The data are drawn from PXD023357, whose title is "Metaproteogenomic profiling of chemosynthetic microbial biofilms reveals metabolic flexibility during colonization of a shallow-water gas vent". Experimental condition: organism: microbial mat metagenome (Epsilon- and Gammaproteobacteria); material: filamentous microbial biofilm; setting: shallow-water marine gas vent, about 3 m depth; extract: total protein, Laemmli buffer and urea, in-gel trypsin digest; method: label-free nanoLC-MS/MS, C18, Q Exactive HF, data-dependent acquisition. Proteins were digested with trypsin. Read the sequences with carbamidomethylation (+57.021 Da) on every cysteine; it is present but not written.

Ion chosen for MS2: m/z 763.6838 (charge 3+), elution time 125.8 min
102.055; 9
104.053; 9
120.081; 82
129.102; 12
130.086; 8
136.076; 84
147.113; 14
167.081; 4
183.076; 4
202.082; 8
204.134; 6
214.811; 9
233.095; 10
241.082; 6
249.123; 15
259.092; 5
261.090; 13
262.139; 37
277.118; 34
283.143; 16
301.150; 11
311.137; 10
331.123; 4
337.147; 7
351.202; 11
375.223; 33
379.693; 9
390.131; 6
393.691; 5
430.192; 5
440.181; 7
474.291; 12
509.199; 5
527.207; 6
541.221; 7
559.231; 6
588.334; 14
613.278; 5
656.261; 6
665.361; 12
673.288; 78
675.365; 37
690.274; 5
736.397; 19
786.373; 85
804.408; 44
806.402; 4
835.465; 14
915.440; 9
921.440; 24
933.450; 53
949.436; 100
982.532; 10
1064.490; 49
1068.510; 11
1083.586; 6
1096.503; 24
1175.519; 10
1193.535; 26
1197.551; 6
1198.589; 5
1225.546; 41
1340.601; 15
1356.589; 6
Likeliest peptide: TREGNDLYFEMEESNVLDK
Posterior probability: 0.99
Modifications: none; Molecular formula: C97H149N25O37S; Calculated monoisotopic mass: 2288.0267 Da; Precursor mass error: +1.3 ppm; Intensity explained: 89%
Matched peaks: 949.436 [b8] | 786.373 [b7] | 136.076 [immonium Y] | 120.081 [immonium F] | 673.288 [b6] | 933.450 [y8] | 1064.490 [y9] | 804.408 [y7] | 1225.546 [b10] | 675.365 [y6] | 262.139 [y2] | 277.118 [internal-FE] | 375.223 [y3] | 1193.535 [y10] | 921.440 [a8] | 1096.503 [b9] | 283.143 [internal-YF-CO] | 249.123 [internal-FE-CO] | 1340.601 [y11] | 147.113 [y1] | 588.334 [y5] | 261.090 [internal-EM] | 474.291 [y4] | 129.102 [y1-H2O] | 301.150 [internal-SNV] | 1068.510 [a9] | 311.137 [internal-YF] | 1175.519 [y10-H2O] | 233.095 [internal-EM-CO] | 104.053 [immonium M] | 915.440 [y8-H2O] | 102.055 [immonium E] | 130.086 [y1-NH3] | 202.082 [internal-SN] | 337.147 [b6²⁺] | 440.181 [internal-YFE] | 1197.551 [a10] | 390.131 [internal-EME] | 241.082 [internal-EE-H2O] | 656.261 [b6-NH3] | 1356.589 [b11] | 430.192 [internal-ESNV] | 613.278 [b10²⁺] | 259.092 [internal-EE] | 393.691 [b7²⁺] | 331.123 [internal-ESN]